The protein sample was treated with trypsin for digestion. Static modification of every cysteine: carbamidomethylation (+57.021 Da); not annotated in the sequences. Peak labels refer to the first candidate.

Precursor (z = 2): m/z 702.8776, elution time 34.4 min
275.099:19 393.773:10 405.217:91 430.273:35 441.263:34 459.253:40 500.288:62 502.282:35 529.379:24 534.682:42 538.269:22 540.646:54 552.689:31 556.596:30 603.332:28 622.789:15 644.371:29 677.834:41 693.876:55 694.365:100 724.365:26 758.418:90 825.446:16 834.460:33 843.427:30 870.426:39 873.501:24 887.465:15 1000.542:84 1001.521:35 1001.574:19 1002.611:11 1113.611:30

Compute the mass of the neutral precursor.
1403.741 Da, i.e. (m/z − 1.00728) × 2.

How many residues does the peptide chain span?
Length: 12 residues.

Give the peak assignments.
430.273 y4; 644.371 y6; 758.418 y7; 887.465 y8; 1000.542 y9; 1113.611 y10; 405.217 b3; 870.426 y8-NH3; 275.099 b2-NH3; 500.288 b4-H2O; 843.427 b7-NH3; 693.876 precursor-H2O^2+; 694.365 precursor-NH3^2+

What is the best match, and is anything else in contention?
QYLLENVDALAR
Conf.: firm

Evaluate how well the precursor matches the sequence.
Expected m/z 702.8777; deviation -0.2 ppm.